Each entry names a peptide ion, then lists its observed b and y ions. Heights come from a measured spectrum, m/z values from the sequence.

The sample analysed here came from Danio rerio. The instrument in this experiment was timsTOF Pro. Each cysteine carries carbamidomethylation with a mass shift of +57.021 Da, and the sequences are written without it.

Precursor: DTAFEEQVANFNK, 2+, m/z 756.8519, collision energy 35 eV
217.082 210 b2
261.156 596 y2
288.119 929 b3
408.224 701 y3
435.187 999 b4
522.267 368 y4
564.230 859 b5
593.304 631 y5
692.373 210 y6
693.273 421 b6
820.431 228 y7
821.331 193 b7
920.400 596 b8
949.474 491 y8
991.437 368 b9
1078.516 579 y9
1225.585 210 y10
1296.622 158 y11

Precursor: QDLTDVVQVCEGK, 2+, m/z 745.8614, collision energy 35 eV
204.134 445 y2
244.093 188 b2
333.177 920 y3
357.177 554 b3
458.225 475 b4
493.208 999 y4
573.251 445 b5
592.276 594 y5
672.320 267 b6
720.334 346 y6
771.388 445 b7
819.403 574 y7
899.447 366 b8
918.471 218 y8
1033.498 673 y9
1134.546 574 y10
1247.630 178 y11

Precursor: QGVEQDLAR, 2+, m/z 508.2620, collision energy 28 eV
246.156 494 y2
285.156 471 b3
359.240 999 y3
474.267 494 y4
602.326 964 y5
731.368 379 y6
830.437 276 y7
841.405 218 b8
887.458 402 y8

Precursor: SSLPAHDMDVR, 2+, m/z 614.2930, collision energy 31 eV
274.187 429 y2
385.208 86 b4
389.214 223 y3
456.245 163 b5
520.255 347 y4
593.304 107 b6
635.282 532 y5
708.331 124 b7
772.341 420 y6
839.372 107 b8
843.378 364 y7
940.431 999 y8
954.399 334 b9
1053.467 94 b10
1053.515 103 y9

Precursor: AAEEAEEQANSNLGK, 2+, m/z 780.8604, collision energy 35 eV
272.124 646 b3
317.218 514 y3
401.167 573 b4
431.261 896 y4
472.204 558 b5
518.293 838 y5
601.246 543 b6
632.336 264 y6
703.373 881 y7
730.289 382 b7
831.432 191 y8
858.348 279 b8
929.385 999 b9
960.474 147 y9
1043.428 353 b10
1089.517 309 y10
1160.554 426 y11
1244.503 132 b12